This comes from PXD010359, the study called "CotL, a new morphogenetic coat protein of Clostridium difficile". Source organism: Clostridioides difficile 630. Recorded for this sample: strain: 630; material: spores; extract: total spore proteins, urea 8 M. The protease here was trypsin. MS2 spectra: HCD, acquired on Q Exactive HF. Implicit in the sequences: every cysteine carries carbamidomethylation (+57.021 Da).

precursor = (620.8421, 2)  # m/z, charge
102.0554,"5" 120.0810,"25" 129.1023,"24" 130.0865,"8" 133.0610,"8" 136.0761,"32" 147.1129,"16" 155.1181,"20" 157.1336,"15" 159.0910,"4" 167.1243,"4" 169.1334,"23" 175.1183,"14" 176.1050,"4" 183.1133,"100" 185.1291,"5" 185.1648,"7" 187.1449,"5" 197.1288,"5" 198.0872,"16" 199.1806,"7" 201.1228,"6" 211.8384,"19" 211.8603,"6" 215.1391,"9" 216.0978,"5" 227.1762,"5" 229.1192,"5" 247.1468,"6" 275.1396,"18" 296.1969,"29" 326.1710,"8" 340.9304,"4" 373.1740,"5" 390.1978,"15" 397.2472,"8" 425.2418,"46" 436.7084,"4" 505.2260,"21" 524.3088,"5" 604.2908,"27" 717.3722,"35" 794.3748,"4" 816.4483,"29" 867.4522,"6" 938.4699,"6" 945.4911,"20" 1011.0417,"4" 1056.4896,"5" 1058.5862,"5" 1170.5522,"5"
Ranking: {"[+26.0157]-VGLEVIVDNEK": "fairly high"}
Theoretical neutral mass: 1239.6711 Da
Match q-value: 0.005
Protein match: Acetyltransferase (CD630_21250, Q185R3)
Organism: Clostridioides difficile
Measured neutral mass: 1239.670 Da
Order not shown by the fragments: V1-G2, N9-E10
Explained peaks: 183.1133 = b2; 425.2418 = b4; 717.3722 = y6; 816.4483 = y7; 296.1969 = b3; 604.2908 = y5; 129.1023 = y1-H2O; 505.2260 = y4; 155.1181 = a2; 945.4911 = y8; 147.1129 = y1; 390.1978 = y3; 397.2472 = a4; 130.0865 = y1-NH3; 201.1228 = internal EV-CO; 373.1740 = y3-NH3; 229.1192 = internal EV; 102.0554 = Imm-E; 524.3088 = b5